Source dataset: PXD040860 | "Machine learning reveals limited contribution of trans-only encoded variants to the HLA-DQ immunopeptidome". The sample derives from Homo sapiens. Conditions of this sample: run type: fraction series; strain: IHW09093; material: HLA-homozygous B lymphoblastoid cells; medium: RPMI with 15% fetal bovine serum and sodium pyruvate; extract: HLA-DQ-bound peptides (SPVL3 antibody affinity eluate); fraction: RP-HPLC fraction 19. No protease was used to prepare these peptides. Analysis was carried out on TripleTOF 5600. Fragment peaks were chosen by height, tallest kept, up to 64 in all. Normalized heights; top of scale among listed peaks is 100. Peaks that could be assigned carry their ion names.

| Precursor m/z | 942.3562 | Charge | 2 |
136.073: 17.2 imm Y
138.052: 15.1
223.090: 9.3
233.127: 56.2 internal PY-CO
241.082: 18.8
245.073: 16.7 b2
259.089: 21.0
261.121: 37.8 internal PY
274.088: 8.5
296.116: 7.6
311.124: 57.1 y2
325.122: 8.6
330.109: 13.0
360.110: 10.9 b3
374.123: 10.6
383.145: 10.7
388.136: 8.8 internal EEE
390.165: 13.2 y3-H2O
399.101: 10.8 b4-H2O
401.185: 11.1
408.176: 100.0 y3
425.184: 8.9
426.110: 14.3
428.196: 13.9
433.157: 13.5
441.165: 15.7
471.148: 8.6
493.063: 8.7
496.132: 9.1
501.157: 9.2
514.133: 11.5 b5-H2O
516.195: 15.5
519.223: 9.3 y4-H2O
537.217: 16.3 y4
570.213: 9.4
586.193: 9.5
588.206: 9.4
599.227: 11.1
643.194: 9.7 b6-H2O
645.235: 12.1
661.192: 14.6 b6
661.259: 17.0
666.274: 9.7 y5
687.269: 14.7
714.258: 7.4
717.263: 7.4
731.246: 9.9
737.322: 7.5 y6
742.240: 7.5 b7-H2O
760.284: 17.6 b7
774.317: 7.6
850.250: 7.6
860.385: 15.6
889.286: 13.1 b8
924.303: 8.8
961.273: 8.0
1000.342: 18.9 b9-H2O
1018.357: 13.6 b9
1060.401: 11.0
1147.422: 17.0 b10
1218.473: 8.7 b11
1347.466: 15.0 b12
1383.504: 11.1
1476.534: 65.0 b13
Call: DEDGDEVEEEAEEPYE
Certainty: fairly confident
Also possible: n/a
Calculated monoisotopic mass: 1882.6752 Da
Explained intensity: 58%
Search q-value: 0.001
From protein: Amyloid-beta precursor protein (APP, P05067)
Residues: 248-263
Species: Homo sapiens
Measured neutral mass: 1882.698 Da
Stretches of unproven order: D1-E2, G4-E6, Y15-E16